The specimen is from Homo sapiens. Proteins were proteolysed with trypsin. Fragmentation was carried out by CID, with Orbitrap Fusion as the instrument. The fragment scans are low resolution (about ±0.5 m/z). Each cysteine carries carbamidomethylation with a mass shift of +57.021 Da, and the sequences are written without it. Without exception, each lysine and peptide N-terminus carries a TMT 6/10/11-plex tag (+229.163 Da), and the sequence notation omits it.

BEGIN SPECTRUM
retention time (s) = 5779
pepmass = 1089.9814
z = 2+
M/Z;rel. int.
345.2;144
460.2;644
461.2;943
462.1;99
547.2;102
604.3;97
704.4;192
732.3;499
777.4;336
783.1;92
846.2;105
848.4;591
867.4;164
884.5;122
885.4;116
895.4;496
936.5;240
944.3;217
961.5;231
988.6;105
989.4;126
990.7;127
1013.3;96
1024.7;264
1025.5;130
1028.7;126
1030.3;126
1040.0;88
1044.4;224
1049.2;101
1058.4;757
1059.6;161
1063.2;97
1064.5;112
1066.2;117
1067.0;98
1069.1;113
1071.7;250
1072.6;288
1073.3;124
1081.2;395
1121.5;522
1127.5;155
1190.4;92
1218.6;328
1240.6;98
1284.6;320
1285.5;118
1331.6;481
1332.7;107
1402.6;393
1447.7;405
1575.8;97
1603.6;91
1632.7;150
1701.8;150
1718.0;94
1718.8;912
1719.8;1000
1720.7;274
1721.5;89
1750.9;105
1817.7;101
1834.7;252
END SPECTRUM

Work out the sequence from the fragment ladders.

A precursor at m/z 1089.9814 with charge 2+ means a neutral mass of 2177.948 Da.

Start at 19.018 (water plus a proton) and follow the y series from the C-terminus:
y ion 461.2: +442.2 = a gap of unknown composition
y ion 777.4: +316.2 = possibly C(+57.02) + R
y ion 848.4: +71.0 = A
y ion 961.5: +113.1 = L/I
y ion 1121.5: +160.0 = C(+57.02)
y ion 1284.6: +163.1 = Y
y ion 1447.7: +163.1 = Y
y ion 1575.8: +128.1 = Q
y ion 1632.7: +56.9 = G
y ion 1719.8: +87.1 = S
y ion 1834.7: +114.9 = D
How far from the last y ion to MH+? 344.3 = D with the terminal +229.16

b series, read from the N-terminus, beginning at a proton (1.007):
b1 345.2: +344.2 = D with the terminal +229.16
b2 460.2: +115.0 = D
b3 547.2: +87.0 = S
b4 604.3: +57.1 = G
b5 732.3: +128.0 = Q
b6 895.4: +163.1 = Y
b7 1058.4: +163.0 = Y
b8 1218.6: +160.2 = C(+57.02)
b9 1331.6: +113.0 = L/I
b10 1402.6: +71.0 = A
b12 1603.6: +201.0 = possibly N + S
b13 1718.8: +115.2 = D
MH+ - H2O - last b ion: 442.1 = a gap of unknown composition

Combined: DDSGQYYCLA[201.0 Da]D[442.2 Da]. These steps give only the mass of each gap. Any L could be I.

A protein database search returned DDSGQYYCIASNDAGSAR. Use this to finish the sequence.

SN weighs 201.075, for the gap of 201.0.
AGSAR weighs 442.229, for the gap of 442.2.
Whole peptide: calculated 2177.949 Da, measured 2177.948.

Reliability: firm, 99%
Matched peaks: [(461.2, "y5"), (777.4, "y8"), (848.4, "y9"), (961.5, "y10"), (1121.5, "y11"), (1284.6, "y12"), (1447.7, "y13"), (1575.8, "y14"), (1632.7, "y15"), (1719.8, "y16"), (1834.7, "y17"), (345.2, "b1"), (460.2, "b2"), (547.2, "b3"), (604.3, "b4"), (732.3, "b5"), (895.4, "b6"), (1058.4, "b7"), (1218.6, "b8"), (1331.6, "b9"), (1402.6, "b10"), (1603.6, "b12"), (1718.8, "b13"), (1817.7, "y17-NH3"), (704.4, "a5"), (867.4, "a6"), (1190.4, "a8"), (1701.8, "y16-H2O or b13-NH3"), (1081.2, "parent-H2O^2+"), (462.1, "y5 13C"), (1059.6, "b7 13C"), (1285.5, "y12 13C"), (1332.7, "b9 13C"), (1720.7, "y16 13C")]